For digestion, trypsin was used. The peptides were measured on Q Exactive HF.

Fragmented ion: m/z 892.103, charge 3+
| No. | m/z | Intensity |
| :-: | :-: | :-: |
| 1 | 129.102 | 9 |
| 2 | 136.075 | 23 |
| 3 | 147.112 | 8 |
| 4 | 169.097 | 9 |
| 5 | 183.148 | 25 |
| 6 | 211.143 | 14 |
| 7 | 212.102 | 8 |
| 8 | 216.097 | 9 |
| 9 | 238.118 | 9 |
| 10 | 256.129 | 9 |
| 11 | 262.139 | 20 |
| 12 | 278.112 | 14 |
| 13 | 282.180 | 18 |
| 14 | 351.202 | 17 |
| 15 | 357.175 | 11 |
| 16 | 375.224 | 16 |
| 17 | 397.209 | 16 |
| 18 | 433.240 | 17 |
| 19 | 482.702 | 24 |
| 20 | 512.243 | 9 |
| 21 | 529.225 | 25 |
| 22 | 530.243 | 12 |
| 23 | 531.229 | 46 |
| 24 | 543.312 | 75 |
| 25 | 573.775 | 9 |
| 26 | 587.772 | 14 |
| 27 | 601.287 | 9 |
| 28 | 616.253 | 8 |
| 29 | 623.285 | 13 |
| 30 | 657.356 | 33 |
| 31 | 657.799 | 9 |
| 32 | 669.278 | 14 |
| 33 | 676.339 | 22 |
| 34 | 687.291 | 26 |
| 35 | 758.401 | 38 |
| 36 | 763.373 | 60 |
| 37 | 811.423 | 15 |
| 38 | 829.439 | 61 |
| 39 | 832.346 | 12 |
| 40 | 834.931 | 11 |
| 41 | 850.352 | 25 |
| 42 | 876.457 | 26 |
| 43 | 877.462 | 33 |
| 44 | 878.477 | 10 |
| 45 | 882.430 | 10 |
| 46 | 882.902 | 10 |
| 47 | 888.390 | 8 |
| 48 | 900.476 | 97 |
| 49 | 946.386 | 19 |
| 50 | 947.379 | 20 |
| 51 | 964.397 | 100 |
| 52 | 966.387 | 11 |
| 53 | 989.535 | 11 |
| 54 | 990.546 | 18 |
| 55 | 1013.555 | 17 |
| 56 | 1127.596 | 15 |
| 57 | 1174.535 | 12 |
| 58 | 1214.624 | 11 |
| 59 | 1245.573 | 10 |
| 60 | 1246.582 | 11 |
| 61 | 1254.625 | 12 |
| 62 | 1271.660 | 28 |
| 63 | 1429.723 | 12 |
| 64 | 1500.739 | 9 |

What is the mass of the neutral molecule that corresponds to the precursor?
It comes to 2673.287 Da, via (m/z − 1.00728) × 3.

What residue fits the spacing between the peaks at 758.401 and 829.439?
That is a gap of 71.038, so it matches alanine (A) (residue mass 71.037).

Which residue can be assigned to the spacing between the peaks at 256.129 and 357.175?
Between the peaks lies a gap of 101.046, matching threonine (T), for which the residue mass is 101.048.

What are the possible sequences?
PSATGDSAYNPLASAGSNLAATNPALDK
P(correct): 99%
Other candidates: nothing close

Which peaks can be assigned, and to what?
y(1)-H2O at 129.102 | immonium Y at 136.075 | y(1) at 147.112 | internal PA at 169.097 | internal PL-CO at 183.148 | internal PL at 211.143 | internal NP at 212.102 | internal TN at 216.097 | b(3)-H2O at 238.118 | b(3) at 256.129 | y(2) at 262.139 | internal YN at 278.112 | internal PLA at 282.180 | b(4) at 357.175 | y(3) at 375.224 | internal PALD at 397.209 | b(6) at 529.225 | y(5) at 543.312 | b(7) at 616.253 | y(6) at 657.356 | b(8)-H2O at 669.278 | b(8) at 687.291 | y(7) at 758.401 | y(8)-H2O at 811.423 | y(8) at 829.439 | b(9)-H2O at 832.346 | b(9) at 850.352 | y(9) at 900.476 | b(10)-H2O at 946.386 | b(10)-NH3 at 947.379 | b(10) at 964.397 | y(10) at 1013.555 | y(11) at 1127.596 | b(12) at 1174.535 | y(12) at 1214.624 | b(13) at 1245.573 | b(13) isotope at 1246.582 | y(13)-NH3 at 1254.625 | y(13) at 1271.660 | y(15) at 1429.723

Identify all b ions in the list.
b3, b4, b6, b7, b8, b9, b10, b12 and b13.

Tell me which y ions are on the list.
y1, y2, y3, y5, y6, y7, y8, y9, y10, y11, y12, y13 and y15.

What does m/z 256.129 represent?
The peak at m/z 256.129 comes from b(3), that is, the first 3 residues (PSA), charge 1+.

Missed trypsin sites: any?
There are none.